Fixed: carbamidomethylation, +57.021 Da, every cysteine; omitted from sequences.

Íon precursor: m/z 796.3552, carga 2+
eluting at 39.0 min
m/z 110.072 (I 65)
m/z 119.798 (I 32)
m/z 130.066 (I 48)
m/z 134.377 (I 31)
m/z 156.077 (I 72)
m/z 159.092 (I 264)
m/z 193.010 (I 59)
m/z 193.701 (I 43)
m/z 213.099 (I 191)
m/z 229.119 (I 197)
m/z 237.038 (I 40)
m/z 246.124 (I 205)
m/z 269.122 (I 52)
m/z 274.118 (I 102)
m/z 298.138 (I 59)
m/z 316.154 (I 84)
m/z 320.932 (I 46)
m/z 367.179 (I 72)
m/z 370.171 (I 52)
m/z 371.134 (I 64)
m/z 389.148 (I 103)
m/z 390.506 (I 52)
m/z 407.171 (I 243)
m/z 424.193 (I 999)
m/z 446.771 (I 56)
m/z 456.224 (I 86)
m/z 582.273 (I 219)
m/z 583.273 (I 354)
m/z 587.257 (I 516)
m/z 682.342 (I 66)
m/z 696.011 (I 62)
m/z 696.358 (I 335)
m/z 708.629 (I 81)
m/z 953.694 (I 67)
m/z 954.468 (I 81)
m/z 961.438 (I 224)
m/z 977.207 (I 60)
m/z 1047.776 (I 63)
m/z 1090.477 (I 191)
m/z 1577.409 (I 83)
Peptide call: IDSWESTSVYPNGH
ID confidence: 99%
PTMs: none
Calculated mass: 1590.6951 Da
Error: +0.5 ppm
Bonds covered: 8 of 13
Taxon: Homo sapiens
Assignments:
Imm-H: 110.072
y1: 156.077
Imm-W: 159.092
y2: 213.099
b2: 229.119
internal SW-28: 246.124
internal PNG: 269.122
internal SW: 274.118
b3-18: 298.138
b3: 316.154
internal DSW-18: 371.134
internal DSW: 389.148
y4-17: 407.171
y4: 424.193
y5: 587.257
y9: 961.438
y10: 1090.477

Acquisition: Taxonomy: Homo sapiens. Fragmentation method: HCD.